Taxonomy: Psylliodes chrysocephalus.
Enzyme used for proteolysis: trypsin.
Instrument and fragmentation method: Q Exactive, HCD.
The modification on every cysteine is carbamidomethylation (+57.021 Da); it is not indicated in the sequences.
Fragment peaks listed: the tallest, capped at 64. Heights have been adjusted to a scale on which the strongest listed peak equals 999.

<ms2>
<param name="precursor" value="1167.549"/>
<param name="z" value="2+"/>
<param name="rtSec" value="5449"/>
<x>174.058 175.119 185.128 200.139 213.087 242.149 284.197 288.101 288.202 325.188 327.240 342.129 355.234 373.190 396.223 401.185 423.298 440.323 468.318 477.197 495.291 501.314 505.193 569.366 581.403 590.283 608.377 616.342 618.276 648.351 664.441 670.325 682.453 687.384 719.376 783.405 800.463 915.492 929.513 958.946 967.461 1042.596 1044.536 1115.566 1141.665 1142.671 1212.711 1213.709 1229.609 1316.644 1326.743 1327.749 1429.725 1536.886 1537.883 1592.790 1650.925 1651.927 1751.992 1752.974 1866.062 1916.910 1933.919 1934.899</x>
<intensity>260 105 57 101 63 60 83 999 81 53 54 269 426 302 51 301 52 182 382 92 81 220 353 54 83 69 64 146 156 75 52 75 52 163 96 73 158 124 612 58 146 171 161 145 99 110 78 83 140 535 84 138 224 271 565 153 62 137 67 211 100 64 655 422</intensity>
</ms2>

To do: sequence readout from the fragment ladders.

The precursor, m/z 1167.549 with charge state 2+, has neutral mass 2333.083 Da.

y ions read from the C-terminal end; the starting point is water plus a proton (19.018):
y1 175.119: +156.101 = R
y2 288.202: +113.083 = L/I
y4 501.314: +213.112 = a gap (could be G + R, or N + V, in either order)
y5 616.342: +115.028 = D
y6 687.384: +71.042 = A
y7 800.463: +113.079 = L/I
y8 915.492: +115.029 = D
y9 1044.536: +129.044 = E
y10 1115.566: +71.030 = A
y11 1229.609: +114.043 = N
y12 1316.644: +87.035 = S
y13 1429.725: +113.081 = L/I
y14 1592.790: +163.065 = Y
y? 1933.919: +341.129 = residues left unassigned
Intact peptide (MH+) less the final y ion: 400.17 = residues left unassigned

In the b series, reading runs from the N-terminus and begins at a proton (1.007):
b1 174.058: +173.051 = M with the terminal +42.01
b2 288.101: +114.043 = N
b3 401.185: +113.084 = L/I

Reading, N- to C-terminus: (ac)-MNL[gap 341.129]YLSNAEDLAD[gap 213.112]LR (unresolved stretches are given as masses). L is written for L/I.

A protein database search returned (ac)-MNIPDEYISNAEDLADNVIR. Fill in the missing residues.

PDE accounts for the 341.129 gap (calc. 341.122).
NV accounts for the 213.112 gap (calc. 213.111).
Its calculated mass is 2333.085 Da, and the precursor gives 2333.083.

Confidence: 0.99
Ion assignments: 175.119: y1; 288.202: y2; 501.314: y4; 616.342: y5; 687.384: y6; 800.463: y7; 915.492: y8; 1044.536: y9; 1115.566: y10; 1229.609: y11; 1316.644: y12; 1429.725: y13; 1592.790: y14; 1933.919: y17; 967.461: y17^2; 174.058: b1; 288.101: b2; 401.185: b3; 958.946: y17-NH3^2; 373.190: a3; 185.128: internal LA; 213.087: internal PD; 325.188: internal NIP; 342.129: internal PDE; 505.193: internal PDEY; 618.276: internal PDEYI